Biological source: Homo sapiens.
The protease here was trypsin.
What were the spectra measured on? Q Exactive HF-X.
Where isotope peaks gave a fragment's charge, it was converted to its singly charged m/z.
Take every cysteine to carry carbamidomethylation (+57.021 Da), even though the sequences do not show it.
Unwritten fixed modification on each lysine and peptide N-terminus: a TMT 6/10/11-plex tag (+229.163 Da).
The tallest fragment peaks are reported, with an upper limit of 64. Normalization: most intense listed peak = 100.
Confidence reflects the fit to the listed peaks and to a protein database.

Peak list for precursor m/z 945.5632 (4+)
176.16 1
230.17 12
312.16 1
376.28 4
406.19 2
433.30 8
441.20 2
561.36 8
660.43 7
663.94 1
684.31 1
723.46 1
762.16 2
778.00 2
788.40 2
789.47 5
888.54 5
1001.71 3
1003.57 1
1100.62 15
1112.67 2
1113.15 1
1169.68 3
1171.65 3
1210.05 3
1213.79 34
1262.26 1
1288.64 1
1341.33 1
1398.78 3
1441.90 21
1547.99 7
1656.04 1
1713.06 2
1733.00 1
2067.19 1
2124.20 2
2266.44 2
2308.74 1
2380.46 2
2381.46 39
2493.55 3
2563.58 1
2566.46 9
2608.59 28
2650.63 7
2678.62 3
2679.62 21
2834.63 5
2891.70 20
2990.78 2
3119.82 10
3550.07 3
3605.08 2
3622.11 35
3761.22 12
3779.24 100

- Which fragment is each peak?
  376.28: y1; 433.30: y2; 561.36: y3; 660.43: y4; 789.47: y5; 888.54: y6; 1003.57: y7; 1100.62: y8; 1171.65: y9; 1398.78: y11; 2067.19: y15; 2124.20: y16; 1169.68: y18++; 2566.46: y20; 1001.71: b3; 1213.79: b5; 663.94: b6++; 1441.90: b7; 778.00: b8++; 1656.04: b9; 1713.06: b10; 2266.44: b13; 2381.46: b14; 2608.59: b16; 2679.62: b17; 2891.70: b19; 2990.78: b20; 3119.82: b21; 3779.24: precursor; 312.16: int. PDV; 441.20: int. PDID; 230.17: tag ion

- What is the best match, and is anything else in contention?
  GKKPDIDITGPKVDINAPDVEVQGK
Reliability: 0.99

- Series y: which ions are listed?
  y1, y2, y3, y4, y5, y6, y7, y8, y9, y11, y15, y16, y18 and y20.